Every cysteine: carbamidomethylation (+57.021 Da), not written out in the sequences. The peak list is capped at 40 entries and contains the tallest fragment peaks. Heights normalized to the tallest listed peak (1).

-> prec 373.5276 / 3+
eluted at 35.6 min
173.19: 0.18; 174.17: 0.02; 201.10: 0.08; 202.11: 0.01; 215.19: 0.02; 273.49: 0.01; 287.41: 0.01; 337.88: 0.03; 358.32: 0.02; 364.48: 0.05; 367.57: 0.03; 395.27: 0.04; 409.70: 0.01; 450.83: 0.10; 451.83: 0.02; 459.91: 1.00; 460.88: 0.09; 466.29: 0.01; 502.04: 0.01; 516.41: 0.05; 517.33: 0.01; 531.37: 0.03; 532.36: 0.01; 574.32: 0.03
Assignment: SLEDEERIK [99%]
Molecular formula: C46H79N13O19
Mass error: -0.5 ppm
Intensity explained: 82%
Bond coverage: 5 of 8
Observed mass: 1117.561 Da
Order not fixed by the main ion series: E6-K9
Marked peaks: 173.19 -> a(2), 201.10 -> b(2), 337.88 -> y(5)++, 367.57 -> precursor-H2O+++, 395.27 -> y(6)++, 450.83 -> y(7)-H2O++, 459.91 -> y(7)++, 516.41 -> y(8)++, 574.32 -> b(5)

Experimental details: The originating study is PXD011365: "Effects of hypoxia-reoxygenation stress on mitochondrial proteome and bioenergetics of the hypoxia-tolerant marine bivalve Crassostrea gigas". Derived from Magallana gigas. Sample details: material: gill mitochondria; extract: phosphoprotein-enriched mitochondrial proteins. The digestion used trypsin. Precursors were fragmented using CID. Fragment m/z values are accurate only to about 0.5.